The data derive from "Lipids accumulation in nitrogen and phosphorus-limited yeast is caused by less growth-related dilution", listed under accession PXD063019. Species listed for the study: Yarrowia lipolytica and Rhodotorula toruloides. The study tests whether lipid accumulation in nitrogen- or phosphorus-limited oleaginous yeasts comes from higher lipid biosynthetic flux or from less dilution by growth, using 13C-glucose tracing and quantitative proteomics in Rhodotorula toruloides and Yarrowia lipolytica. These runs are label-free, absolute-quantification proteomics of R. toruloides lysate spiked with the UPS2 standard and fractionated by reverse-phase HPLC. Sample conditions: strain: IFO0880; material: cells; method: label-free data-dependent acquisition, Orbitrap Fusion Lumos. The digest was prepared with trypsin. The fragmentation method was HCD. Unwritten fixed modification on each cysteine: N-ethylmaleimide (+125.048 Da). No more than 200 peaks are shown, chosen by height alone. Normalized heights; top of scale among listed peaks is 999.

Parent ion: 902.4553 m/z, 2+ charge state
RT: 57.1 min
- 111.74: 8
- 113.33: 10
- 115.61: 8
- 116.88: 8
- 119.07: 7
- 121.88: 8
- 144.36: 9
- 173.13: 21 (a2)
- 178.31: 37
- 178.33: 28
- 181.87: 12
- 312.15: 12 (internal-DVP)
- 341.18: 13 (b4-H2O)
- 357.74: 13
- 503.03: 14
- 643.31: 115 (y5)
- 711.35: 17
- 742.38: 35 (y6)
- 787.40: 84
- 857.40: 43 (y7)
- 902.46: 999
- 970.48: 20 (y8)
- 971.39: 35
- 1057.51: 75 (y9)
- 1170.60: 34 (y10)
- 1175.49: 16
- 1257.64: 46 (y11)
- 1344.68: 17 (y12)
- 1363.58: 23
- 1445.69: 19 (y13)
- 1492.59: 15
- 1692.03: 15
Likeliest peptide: SISATSSLSLDVPQNER
Conf.: very high, 99%
Calculated monoisotopic mass: 1802.9010 Da; Mass error: -2.8 ppm; Matched intensity: 25%; Backbone bonds with an ion: 9 of 16; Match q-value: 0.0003; Species: Rhodotorula toruloides; Precursor neutral mass: 1802.896 Da